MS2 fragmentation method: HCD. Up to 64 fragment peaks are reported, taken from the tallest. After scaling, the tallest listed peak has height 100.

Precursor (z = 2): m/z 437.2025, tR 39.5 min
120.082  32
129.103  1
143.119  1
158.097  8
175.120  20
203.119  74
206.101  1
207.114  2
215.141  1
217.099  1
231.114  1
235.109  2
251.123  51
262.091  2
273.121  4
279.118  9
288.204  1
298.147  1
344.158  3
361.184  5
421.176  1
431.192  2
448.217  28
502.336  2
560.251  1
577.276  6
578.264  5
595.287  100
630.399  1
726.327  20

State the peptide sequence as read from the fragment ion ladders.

Since the precursor at m/z 437.2025 has charge 2+, its neutral mass is 872.390 Da.

y ions in order from the C-terminus, measured from water plus a proton (19.018):
y1 175.120: +156.102 = R
y? 361.184: +186.064 = a gap (could be W, or A + D, or E + G, in either order)
y? 448.217: +87.033 = S
y? 595.287: +147.070 = F
y? 726.327: +131.040 = M
From the last y ion up to MH+: 147.07 = F

Partial sequence: FMFS<gap 186.064>R.

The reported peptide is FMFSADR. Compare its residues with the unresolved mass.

186.064 = AD (calculated 186.064)
Calculated mass 872.385 Da; observed 872.390 Da.

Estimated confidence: 0.99
What each peak is: 120.082 = imm(F), 175.120 = y1, 207.114 = int FS-CO, 217.099 = int FS-H2O, 235.109 = int FS, 251.123 = a2, 273.121 = y2-NH3, 279.118 = b2, 298.147 = y5++, 344.158 = y3-NH3, 361.184 = y3, 421.176 = int FSAD, 431.192 = y4-NH3, 448.217 = y4, 577.276 = y5-H2O, 578.264 = y5-NH3, 595.287 = y5, 726.327 = y6